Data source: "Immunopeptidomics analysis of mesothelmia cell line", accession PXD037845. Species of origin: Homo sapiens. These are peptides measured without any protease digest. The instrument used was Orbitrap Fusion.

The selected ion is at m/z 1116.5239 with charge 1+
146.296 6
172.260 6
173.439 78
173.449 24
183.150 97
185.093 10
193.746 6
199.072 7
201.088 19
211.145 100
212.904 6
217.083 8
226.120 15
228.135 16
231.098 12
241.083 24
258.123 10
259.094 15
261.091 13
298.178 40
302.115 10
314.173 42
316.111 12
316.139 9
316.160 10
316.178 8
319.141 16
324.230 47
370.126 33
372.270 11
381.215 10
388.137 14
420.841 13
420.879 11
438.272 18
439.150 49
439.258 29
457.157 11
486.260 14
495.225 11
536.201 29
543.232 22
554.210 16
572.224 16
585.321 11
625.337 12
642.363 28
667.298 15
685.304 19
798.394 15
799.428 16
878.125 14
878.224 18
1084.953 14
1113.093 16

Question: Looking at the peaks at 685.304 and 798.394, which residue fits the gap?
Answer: Difference 113.090, in line with leucine or isoleucine (L/I) (residue mass 113.084).

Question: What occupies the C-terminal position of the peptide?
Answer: W (tryptophan).

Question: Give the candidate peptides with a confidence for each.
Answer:
1. EEESPIINW: 0.99

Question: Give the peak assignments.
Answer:
ion	m/z
a2	231.098
b2	259.094
y2	319.141
b3	388.137
b4-H2O	457.157
b5-H2O	554.210
b5	572.224
y5-NH3	625.337
y5	642.363
b6-H2O	667.298
b6	685.304
b7	798.394